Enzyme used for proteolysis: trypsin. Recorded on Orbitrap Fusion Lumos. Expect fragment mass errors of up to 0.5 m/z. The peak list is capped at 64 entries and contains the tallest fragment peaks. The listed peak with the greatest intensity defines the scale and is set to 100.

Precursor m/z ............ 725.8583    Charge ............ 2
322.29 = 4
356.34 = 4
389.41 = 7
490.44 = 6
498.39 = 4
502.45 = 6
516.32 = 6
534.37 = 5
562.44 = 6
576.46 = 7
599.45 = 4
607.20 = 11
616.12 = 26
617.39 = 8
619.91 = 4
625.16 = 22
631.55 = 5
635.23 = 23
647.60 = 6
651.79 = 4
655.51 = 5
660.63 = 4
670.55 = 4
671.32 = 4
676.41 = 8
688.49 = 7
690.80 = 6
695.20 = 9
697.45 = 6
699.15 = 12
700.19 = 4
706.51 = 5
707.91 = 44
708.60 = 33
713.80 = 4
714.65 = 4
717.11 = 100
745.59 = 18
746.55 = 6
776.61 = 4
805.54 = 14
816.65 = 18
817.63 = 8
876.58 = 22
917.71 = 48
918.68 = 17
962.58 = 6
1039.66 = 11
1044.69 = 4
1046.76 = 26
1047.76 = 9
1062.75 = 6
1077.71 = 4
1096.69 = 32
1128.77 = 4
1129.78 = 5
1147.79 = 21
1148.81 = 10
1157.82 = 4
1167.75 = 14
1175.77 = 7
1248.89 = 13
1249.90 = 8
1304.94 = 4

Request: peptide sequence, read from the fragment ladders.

The neutral mass of the precursor (m/z 725.8583, 2+) is 1449.702 Da.

y ions: C-terminus first, starting mass water plus a proton (19.018):
y? 389.41: +370.39 = a gap (residues unknown)
y? 502.45: +113.04 = L/I
y? 631.55: +129.10 = E
y? 745.59: +114.04 = N
y? 816.65: +71.06 = A
y? 917.71: +101.06 = T
y? 1046.76: +129.05 = E
y? 1147.79: +101.03 = T
y? 1248.89: +101.10 = T
From the last y ion to the whole peptide (MH+): 201.82 = tentatively A + M, or C + V, or D + S, or T + T, order unknown

b series from the N-terminal end, starting value H+ (1.007):
b? 534.37: +533.36 = a gap (residues unknown)
b? 706.51: +172.14 = tentatively A + T, or D + G, order unknown
b? 1062.75: +356.24 = a gap (residues unknown)
b? 1175.77: +113.02 = L/I
From the final b ion to the full peptide (MH+, water subtracted): 256.93 = tentatively A + W, or E + K/Q, or R + T, order unknown

Sequence with mass gaps: <201.82>TTETANELL<256.93>. Each L may be isoleucine.

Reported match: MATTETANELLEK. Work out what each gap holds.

201.82 Da is MA, whose residues add up to 202.078.
256.93 Da is EK, whose residues add up to 257.138.
Whole peptide: calculated 1449.702 Da, measured 1449.702.

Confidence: very high, 99%
Fragment ions: 389.41 [y3+]; 502.45 [y4+]; 631.55 [y5+]; 745.59 [y6+]; 816.65 [y7+]; 917.71 [y8+]; 1046.76 [y9+]; 1147.79 [y10+]; 1248.89 [y11+]; 625.16 [y11++]; 660.63 [y12++]; 534.37 [b5+]; 706.51 [b7+]; 1062.75 [b10+]; 1175.77 [b11+]; 1129.78 [y10-H2O+]; 616.12 [y11-H2O++]; 516.32 [b5-H2O+]; 617.39 [b6-H2O+]; 688.49 [b7-H2O+]; 1044.69 [b10-H2O+]; 1157.82 [b11-H2O+]; 717.11 [precursor-H2O++]; 746.55 [y6+ M+1]; 817.63 [y7+ M+1]; 918.68 [y8+ M+1]; 1047.76 [y9+ M+1]; 1148.81 [y10+ M+1]; 1249.90 [y11+ M+1]